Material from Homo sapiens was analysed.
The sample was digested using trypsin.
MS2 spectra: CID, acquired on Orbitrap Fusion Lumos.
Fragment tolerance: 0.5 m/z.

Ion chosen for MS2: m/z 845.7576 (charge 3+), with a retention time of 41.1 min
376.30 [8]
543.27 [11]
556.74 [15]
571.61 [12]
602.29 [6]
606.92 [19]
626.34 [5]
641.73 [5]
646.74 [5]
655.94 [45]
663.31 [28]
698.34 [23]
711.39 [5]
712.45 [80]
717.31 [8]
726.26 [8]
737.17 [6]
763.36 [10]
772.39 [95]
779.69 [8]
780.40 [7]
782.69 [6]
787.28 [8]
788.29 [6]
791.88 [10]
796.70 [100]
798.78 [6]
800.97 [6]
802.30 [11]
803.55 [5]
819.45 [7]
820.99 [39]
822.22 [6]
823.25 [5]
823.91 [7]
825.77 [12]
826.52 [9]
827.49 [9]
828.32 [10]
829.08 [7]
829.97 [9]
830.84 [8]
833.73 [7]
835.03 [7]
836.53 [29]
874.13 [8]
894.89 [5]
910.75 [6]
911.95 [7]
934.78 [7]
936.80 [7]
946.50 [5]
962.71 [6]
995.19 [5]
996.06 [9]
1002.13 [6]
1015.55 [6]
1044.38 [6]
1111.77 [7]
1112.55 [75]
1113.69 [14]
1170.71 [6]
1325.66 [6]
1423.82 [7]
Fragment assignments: y1 = 376.30; y3 = 626.34; y5 = 827.49; y7 = 1015.55; y8 = 1112.55; y8(2+) = 556.74; y14(2+) = 796.70; y17(2+) = 1002.13; b7(2+) = 543.27; b10(2+) = 655.94; b11 = 1423.82; b11(2+) = 712.45; b15(2+) = 911.95; b3-98 = 602.29; b10-98(2+) = 606.92; b11-98 = 1325.66; b11-98(2+) = 663.31; b13-18(2+) = 802.30; a4 = 787.28; b9-98(2+) or b8(2+) = 571.61; y8 isotope = 1113.69
Ranking:
#1 (+229.16)-RFS(+79.97)DQAAGPAIPTSNSYSK(+229.16), 0.99
PTMs: a TMT 6/10/11-plex tag on the N-terminus, phosphorylation on S3 and a TMT 6/10/11-plex tag on K19
Chemical formula: C102[13C]8H174N27[15N]2O37P
Monoisotopic mass: 2534.2572 Da
Matched intensity: 51%
Backbone bonds with an ion: 10 of 18
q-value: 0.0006
Protein match: Serine/threonine-protein kinase MARK2 (MARK2, Q7KZI7)
Organism: Homo sapiens